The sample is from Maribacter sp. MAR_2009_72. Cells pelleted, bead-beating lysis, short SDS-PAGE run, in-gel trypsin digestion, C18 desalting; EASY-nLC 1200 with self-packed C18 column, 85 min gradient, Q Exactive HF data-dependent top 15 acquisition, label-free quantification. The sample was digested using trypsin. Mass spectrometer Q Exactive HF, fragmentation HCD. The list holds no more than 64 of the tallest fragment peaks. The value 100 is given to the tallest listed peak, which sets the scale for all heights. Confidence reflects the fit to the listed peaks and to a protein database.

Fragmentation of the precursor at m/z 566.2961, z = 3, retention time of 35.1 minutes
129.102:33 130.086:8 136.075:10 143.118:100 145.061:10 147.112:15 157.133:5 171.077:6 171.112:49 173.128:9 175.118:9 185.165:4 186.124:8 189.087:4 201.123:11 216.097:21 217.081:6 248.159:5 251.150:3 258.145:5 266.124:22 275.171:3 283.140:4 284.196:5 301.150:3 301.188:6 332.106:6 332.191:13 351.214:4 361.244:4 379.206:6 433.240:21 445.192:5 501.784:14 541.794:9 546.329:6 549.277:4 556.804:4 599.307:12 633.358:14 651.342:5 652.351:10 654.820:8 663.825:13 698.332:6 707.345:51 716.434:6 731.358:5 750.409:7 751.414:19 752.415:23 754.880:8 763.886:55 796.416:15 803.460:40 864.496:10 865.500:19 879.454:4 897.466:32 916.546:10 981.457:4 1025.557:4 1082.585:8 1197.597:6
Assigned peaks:
m/z 147.112: y1
m/z 275.171: y2
m/z 332.191: y3
m/z 433.240: y4
m/z 546.329: y5
m/z 633.358: y6
m/z 796.416: y7
m/z 897.466: y8
m/z 1025.557: y9
m/z 1082.585: y10
m/z 541.794: y10++
m/z 1197.597: y11
m/z 599.307: y11++
m/z 663.825: y12++
m/z 707.345: y13++
m/z 763.886: y14++
m/z 171.112: b2
m/z 284.196: b3
m/z 129.102: y1-H2O
m/z 130.086: y1-NH3
m/z 258.145: y2-NH3
m/z 879.454: y8-H2O
m/z 654.820: y12-H2O++
m/z 698.332: y13-H2O++
m/z 754.880: y14-H2O++
m/z 143.118: a2
m/z 173.128: LS-CO internal
m/z 186.124: GK internal
m/z 189.087: SE-CO internal
m/z 201.123: LS internal
m/z 217.081: SE internal
m/z 301.150: DGK internal
m/z 332.106: SED internal
m/z 445.192: LSED internal
m/z 136.075: Y immonium
Best hit: AVLSEDGKTYSITGQK, probability 99%
Calculated mass: 1695.8679 Da
Precursor error: -0.9 ppm
Explained intensity: 66%
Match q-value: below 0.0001
Order not shown by the fragments: A1-V2
Probable second peptide in the scan: SGAISQNLLTK (2+, m/z 566.32): b2 145.061, b3 216.097, y2 248.159, y3 361.244, y7 803.460, y8 916.546